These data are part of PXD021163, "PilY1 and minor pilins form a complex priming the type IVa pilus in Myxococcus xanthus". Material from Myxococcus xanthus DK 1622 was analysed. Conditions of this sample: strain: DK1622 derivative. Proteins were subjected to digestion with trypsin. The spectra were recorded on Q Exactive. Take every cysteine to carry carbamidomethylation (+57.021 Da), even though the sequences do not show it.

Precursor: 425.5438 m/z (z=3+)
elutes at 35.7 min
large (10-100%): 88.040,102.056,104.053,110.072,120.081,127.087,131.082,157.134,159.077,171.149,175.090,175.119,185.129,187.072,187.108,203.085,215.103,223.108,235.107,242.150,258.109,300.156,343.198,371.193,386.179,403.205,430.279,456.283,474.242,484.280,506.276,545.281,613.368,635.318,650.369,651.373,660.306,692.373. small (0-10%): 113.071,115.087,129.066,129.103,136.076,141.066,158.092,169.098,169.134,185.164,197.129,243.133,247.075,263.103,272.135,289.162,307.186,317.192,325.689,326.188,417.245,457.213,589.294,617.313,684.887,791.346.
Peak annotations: 175.119 y1 +R, 289.162 y2 +N, 403.205 y3 +N, 474.242 y4 +A, 545.281 y5 +A, 660.306 y6 +D, 791.346 y7 +M, 185.129 b2 +LA, 242.150 b3 +G, 371.193 b4 +E, 484.280 b5 +I, 158.092 y1-17, 272.135 y2-17, 386.179 y3-17, 457.213 y4-17, 157.134 a2, 343.198 a4, 456.283 a5, 258.109 internal-AGE, 300.156 internal-GEI, 88.040 imm D, 102.056 imm E, 104.053 imm M
Putative IDs:
1. LAGEIMDAANNR	0.99
Calculated monoisotopic mass: 1273.6085 Da; Error: +0.9 ppm; Backbone bonds with an ion: 10 of 11; Organism: Myxococcus xanthus; Observed mass: 1273.610 Da; Residues the ladder does not order: L1-A2